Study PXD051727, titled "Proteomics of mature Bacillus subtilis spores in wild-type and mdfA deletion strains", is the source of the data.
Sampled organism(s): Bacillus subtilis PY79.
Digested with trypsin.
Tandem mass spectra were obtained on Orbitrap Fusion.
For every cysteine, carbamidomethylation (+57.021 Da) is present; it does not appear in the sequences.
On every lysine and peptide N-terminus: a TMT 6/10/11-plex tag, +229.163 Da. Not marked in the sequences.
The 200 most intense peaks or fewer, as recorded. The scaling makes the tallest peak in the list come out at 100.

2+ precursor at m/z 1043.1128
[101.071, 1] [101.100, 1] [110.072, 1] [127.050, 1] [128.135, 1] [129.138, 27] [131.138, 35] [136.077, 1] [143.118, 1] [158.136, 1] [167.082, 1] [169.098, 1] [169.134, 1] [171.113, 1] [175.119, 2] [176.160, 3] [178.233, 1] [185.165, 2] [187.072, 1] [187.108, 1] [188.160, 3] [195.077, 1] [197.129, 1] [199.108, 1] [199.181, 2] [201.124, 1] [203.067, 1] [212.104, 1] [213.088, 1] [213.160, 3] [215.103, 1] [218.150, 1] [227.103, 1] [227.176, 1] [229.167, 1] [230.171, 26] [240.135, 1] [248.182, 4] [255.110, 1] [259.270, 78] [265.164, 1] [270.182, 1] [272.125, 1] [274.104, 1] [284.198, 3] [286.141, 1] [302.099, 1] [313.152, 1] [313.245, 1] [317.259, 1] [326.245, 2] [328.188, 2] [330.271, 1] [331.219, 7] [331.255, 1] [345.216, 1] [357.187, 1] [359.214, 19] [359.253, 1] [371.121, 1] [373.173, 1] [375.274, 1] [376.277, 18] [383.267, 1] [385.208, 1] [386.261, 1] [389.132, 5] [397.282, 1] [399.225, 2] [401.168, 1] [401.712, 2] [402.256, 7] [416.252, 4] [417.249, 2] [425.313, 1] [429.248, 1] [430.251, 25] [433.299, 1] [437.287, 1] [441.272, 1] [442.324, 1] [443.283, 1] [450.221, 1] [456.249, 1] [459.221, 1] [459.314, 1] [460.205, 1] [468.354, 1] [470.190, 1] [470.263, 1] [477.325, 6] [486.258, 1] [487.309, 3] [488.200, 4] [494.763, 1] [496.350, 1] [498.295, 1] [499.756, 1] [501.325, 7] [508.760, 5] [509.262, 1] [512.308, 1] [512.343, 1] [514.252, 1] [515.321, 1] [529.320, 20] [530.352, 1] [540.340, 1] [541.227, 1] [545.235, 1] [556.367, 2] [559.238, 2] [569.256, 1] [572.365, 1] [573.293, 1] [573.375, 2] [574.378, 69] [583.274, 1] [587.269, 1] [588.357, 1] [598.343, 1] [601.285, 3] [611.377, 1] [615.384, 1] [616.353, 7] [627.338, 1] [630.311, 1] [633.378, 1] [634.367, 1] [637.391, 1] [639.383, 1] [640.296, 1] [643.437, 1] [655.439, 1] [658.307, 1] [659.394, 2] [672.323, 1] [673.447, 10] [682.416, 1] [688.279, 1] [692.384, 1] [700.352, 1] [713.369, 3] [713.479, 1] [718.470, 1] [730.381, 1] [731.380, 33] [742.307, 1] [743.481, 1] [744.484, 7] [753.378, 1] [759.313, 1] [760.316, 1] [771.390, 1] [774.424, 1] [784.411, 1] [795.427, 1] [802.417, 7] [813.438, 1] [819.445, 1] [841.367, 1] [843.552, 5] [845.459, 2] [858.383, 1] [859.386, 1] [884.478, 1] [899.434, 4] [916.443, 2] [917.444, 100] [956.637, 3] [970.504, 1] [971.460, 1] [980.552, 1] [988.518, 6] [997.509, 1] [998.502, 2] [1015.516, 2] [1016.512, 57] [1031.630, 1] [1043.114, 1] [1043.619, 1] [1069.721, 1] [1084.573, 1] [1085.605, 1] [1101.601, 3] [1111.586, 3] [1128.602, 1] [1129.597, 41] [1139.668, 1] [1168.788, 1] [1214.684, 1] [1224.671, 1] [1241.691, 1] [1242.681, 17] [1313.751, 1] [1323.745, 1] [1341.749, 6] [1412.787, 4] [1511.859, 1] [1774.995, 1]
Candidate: EAVSDADVIIVAVPTK (near certain)
Elemental formula: C88[13C]8H163N19[15N]2O29 | Monoisotopic mass: 2084.2135 Da | Mass error: -1.2 ppm | Matched intensity: 78% | Backbone bonds with an ion: 15 of 15 | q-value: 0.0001 | Source protein: Glycerol-3-phosphate dehydrogenase [NAD(P)+] (gpsA, P46919) | Species: Bacillus subtilis | Measured neutral mass: 2084.211 Da
Peak identities:
128.135	reporter ion
129.138	reporter ion
131.138	reporter ion
143.118	int AV-CO
169.098	int VS-H2O
169.134	int VP-CO
171.113	int AV
185.165	int VI-CO
187.072	int DA
187.108	int VS
197.129	int VP
199.108	int PT
199.181	int II-CO
203.067	int SD
213.160	int VI
215.103	int DV
227.176	int II
230.171	intact tag
270.182	int VAV
274.104	int SDA
284.198	int IVA
286.141	int ADV
302.099	int DAD
326.245	int VII
328.188	int DVI
331.219	a(1)
359.214	b(1)
359.253	y(1)-NH3
373.173	int AVSD
376.277	y(1)
383.267	int IVAV
389.132	int SDAD
397.282	int IIVA
399.225	int ADVI
401.168	int DADV
402.256	a(2)
425.313	int VIIV
430.251	b(2)
441.272	int DVII
459.314	y(2)-H2O
477.325	y(2)
501.325	a(3)
529.320	b(3)
556.367	y(3)-H2O
574.378	y(3)
588.357	a(4)
598.343	b(4)-H2O
616.353	b(4)
655.439	y(4)-H2O
673.447	y(4)
713.369	b(5)-H2O
731.380	b(5)
744.484	y(5)
774.424	a(6)
784.411	b(6)-H2O
802.417	b(6)
843.552	y(6)
899.434	b(7)-H2O
917.444	b(7)
956.637	y(7)
988.518	a(8)
998.502	b(8)-H2O
1016.512	b(8)
1043.114	precursor^2
1043.619	precursor^2 isotope
1069.721	y(8)
1101.601	a(9)
1111.586	b(9)-H2O
1129.597	b(9)
1168.788	y(9)
1214.684	a(10)
1224.671	b(10)-H2O
1242.681	b(10)
1313.751	a(11)
1323.745	b(11)-H2O
1341.749	b(11)
1412.787	b(12)
1511.859	b(13)